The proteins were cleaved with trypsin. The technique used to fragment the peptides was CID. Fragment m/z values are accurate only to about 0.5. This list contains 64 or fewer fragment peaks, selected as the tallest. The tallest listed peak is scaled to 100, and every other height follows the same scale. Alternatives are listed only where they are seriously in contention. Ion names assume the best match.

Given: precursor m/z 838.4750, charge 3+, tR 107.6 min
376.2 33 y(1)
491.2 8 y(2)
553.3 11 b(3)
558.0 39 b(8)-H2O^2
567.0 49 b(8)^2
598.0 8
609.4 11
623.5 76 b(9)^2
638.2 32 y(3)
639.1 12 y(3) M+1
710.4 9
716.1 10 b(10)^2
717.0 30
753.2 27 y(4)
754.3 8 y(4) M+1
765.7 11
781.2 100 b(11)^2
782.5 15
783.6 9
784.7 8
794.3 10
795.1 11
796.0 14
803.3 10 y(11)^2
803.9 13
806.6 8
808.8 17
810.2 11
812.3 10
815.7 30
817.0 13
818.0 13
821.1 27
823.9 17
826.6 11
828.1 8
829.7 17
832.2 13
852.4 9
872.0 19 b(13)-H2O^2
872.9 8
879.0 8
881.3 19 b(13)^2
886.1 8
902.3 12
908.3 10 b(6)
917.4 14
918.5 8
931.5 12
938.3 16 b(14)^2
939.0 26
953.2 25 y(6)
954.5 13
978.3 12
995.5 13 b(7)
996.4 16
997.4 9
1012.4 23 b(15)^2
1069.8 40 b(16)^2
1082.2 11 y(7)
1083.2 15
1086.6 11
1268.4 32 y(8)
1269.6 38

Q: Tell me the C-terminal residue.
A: Lysine, K.

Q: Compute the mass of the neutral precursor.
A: 2512.403 Da; that is (m/z − 1.00728) times 3.

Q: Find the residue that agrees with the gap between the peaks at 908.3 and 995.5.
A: Delta = 87.2; match: serine (S) (residue mass 87.0).

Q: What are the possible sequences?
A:
* (tmt)-LPILELSHIWELSDFDK(tmt) - almost certain